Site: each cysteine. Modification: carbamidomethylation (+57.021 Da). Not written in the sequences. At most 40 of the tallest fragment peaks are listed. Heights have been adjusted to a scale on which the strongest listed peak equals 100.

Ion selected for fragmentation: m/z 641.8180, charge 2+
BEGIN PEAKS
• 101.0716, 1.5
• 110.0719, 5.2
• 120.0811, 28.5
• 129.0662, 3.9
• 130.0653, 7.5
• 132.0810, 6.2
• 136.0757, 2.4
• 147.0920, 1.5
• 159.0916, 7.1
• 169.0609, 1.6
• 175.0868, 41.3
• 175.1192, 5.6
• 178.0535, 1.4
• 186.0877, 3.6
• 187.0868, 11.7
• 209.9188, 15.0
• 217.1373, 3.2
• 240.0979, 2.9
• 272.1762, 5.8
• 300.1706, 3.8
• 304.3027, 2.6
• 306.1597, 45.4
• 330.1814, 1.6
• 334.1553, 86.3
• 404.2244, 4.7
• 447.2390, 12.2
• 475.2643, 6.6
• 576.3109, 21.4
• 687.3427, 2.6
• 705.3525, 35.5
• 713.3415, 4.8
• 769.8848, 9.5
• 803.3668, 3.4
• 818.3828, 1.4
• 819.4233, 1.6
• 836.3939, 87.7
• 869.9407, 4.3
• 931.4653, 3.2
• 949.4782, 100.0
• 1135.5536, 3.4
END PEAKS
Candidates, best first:
1. FWIMETATQR, near certain, 99%
Modifications: none
Chemical formula: C58H87N15O16S
Mass error: +3.0 ppm
Explained intensity: 77%
From protein: Zinc finger protein 284 (ZNF284, Q2VY69)
Protein's organism: Homo sapiens
Observed mass: 1281.621 Da
Residues the ladder does not order: T8-Q9
Matched peaks: {"101.0716": "imm(Q)", "120.0811": "imm(F)", "159.0916": "imm(W)", "175.1192": "y_1", "272.1762": "int. WI-CO", "300.1706": "int. WI", "306.1597": "a_2", "334.1553": "b_2", "404.2244": "y_3", "447.2390": "b_3", "475.2643": "y_4", "576.3109": "y_5", "687.3427": "y_6-H2O", "705.3525": "y_6", "818.3828": "y_7-H2O", "836.3939": "y_7", "931.4653": "y_8-H2O", "949.4782": "y_8", "1135.5536": "y_9"}

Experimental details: The sample derives from Homo sapiens. Sample conditions: strain: U2OS; material: cells; method: Q Exactive HF; fraction: F5. Digestion of the proteins employed trypsin. How were the ions fragmented? By HCD.